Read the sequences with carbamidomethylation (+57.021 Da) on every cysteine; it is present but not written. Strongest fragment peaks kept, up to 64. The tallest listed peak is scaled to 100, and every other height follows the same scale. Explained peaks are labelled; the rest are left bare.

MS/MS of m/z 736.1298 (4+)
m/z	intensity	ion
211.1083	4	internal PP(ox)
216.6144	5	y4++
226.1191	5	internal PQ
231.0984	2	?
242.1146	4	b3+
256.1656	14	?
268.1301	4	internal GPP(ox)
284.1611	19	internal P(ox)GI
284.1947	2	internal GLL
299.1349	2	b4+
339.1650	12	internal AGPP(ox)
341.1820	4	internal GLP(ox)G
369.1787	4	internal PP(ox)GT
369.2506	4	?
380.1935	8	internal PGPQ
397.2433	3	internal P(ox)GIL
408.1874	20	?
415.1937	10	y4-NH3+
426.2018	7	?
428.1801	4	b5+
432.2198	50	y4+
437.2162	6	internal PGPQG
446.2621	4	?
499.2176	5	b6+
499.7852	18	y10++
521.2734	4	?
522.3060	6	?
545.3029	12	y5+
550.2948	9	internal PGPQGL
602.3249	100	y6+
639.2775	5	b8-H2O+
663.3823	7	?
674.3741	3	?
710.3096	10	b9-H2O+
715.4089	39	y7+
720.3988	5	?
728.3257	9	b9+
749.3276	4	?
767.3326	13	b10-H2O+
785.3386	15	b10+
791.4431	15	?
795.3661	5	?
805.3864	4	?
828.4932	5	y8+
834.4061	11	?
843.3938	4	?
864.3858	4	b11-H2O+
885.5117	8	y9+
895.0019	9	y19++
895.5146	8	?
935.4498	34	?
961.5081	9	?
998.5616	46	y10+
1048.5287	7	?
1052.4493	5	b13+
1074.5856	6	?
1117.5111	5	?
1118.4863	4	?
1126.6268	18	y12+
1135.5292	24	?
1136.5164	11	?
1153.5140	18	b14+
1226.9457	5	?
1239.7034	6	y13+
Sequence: GPSGEAGTAGPP(ox)GTPGPQGLLGAP(ox)GILGLP(ox)GSR
Confidence: 0.70
Alternatives: another sequence or form 0.30

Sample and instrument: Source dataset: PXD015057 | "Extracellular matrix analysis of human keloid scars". Material from Homo sapiens was analysed. De-epithelialized dermis sequentially extracted with 0.5 M NaCl, 0.08% SDS (not analysed) and 4 M GuHCl; deglycosylation in O18-water, reduction, alkylation, acetone precipitation, trypsin digestion, C18 cleanup; nanoLC Q Exactive Plus DDA top-15, label-free. Experimental condition: material: dermis (de-epithelialized skin); extract: 4 M guanidine hydrochloride (integral ECM fraction). Protease for the digest: trypsin.